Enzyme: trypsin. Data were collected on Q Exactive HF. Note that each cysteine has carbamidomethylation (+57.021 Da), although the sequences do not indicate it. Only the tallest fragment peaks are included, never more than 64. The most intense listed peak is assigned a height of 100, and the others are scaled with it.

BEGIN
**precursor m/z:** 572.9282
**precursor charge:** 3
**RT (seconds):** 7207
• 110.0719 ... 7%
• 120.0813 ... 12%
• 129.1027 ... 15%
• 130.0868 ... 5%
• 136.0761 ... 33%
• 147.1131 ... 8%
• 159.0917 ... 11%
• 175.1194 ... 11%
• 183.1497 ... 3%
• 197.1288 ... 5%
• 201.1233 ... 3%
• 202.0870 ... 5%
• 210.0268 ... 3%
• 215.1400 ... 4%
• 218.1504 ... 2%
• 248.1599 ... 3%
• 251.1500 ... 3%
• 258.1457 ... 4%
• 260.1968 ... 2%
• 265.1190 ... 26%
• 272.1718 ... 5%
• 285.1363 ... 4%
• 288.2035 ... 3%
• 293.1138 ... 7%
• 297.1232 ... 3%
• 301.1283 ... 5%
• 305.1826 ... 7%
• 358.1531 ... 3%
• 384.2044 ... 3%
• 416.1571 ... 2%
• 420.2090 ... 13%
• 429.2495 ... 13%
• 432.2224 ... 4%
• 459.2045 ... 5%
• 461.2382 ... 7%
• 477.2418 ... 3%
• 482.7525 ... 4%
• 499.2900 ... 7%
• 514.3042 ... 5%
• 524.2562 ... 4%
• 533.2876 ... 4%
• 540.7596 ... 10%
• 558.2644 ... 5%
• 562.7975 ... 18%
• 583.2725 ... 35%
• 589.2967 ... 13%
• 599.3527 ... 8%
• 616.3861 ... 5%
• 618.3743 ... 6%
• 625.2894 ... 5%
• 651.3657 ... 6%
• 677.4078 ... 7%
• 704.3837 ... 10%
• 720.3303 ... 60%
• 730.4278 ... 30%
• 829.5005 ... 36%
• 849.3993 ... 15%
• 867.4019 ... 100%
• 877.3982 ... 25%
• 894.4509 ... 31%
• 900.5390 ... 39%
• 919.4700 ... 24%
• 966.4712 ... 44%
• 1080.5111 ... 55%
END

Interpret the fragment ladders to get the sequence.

Since the precursor at m/z 572.9282 has charge 3+, its neutral mass is 1715.763 Da.

y ions, from the C-terminus, starting at water plus a proton (19.018):
y1 147.1131: +128.0953 = K
y2 218.1504: +71.0373 = A
y3 305.1826: +87.0322 = S
y4 420.2090: +115.0264 = D
y5 583.2725: +163.0635 = Y
y6 720.3303: +137.0578 = H
y7 867.4019: +147.0716 = F
y8 966.4712: +99.0693 = V
y9 1080.5111: +114.0399 = N
Beyond the last y ion, up to the whole peptide (MH+): 636.26 = a gap that this step does not resolve

That gives [636.26 Da]NVFHYDSAK; these steps do not settle the rest.

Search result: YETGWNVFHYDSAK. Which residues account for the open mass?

YETGW weighs 636.254, for the gap of 636.26.
Its calculated mass is 1715.758 Da, and the precursor gives 1715.763.

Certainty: secure
Fragment assignments: 110.0719 (immonium H); 120.0813 (immonium F); 129.1027 (y1-H2O); 130.0868 (y1-NH3); 136.0761 (immonium Y); 147.1131 (y1); 159.0917 (immonium W); 201.1233 (y2-NH3); 218.1504 (y2); 265.1190 (a2); 285.1363 (internal FH); 293.1138 (b2); 301.1283 (internal WN); 305.1826 (y3); 358.1531 (internal GWN); 384.2044 (internal VFH); 416.1571 (internal HYD); 420.2090 (y4); 540.7596 (y9^2); 583.2725 (y5); 625.2894 (y10-NH3^2); 720.3303 (y6); 867.4019 (y7); 966.4712 (y8); 1080.5111 (y9)